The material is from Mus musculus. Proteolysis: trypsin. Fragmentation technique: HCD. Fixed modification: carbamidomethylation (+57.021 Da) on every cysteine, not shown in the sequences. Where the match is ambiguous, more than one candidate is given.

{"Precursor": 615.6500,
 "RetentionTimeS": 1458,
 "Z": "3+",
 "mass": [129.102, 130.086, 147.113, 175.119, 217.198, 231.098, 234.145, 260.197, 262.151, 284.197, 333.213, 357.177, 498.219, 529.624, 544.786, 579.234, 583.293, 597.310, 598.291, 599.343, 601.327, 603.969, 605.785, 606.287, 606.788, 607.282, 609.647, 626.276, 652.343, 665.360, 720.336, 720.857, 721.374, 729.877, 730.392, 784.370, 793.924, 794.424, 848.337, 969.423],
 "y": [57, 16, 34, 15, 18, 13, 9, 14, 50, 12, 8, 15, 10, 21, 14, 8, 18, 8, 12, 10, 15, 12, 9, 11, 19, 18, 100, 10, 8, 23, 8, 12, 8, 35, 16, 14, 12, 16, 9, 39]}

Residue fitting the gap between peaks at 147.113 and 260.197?
Difference 113.084, in line with leucine or isoleucine (L/I) (residue mass 113.084).

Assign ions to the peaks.
y1	147.113
y2	260.197
y9²⁺	544.786
y10²⁺	601.327
y11²⁺	665.360
y12²⁺	729.877
y13²⁺	793.924
y1-H2O	129.102
y1-NH3	130.086
y12-NH3²⁺	721.374
b4-H2O	498.219
b5-H2O	626.276
b12-H2O²⁺	720.336
b13-H2O²⁺	784.370
a2	231.098
p-H2O³⁺	609.647
y13²⁺ iso1	794.424

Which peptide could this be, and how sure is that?
1) EEKEQLSAERQEQIK (confidence 0.99)

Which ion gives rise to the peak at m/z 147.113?
Identity of m/z 147.113: y1 - the last residue (K), charge 1+.

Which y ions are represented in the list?
y1, y2, y9, y10, y11, y12 and y13.

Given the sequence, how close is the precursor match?
Error +0.3 ppm vs. calculated m/z 615.6498.

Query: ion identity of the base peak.
The peak at m/z 609.647 is p-H2O³⁺: the whole peptide after loss of water.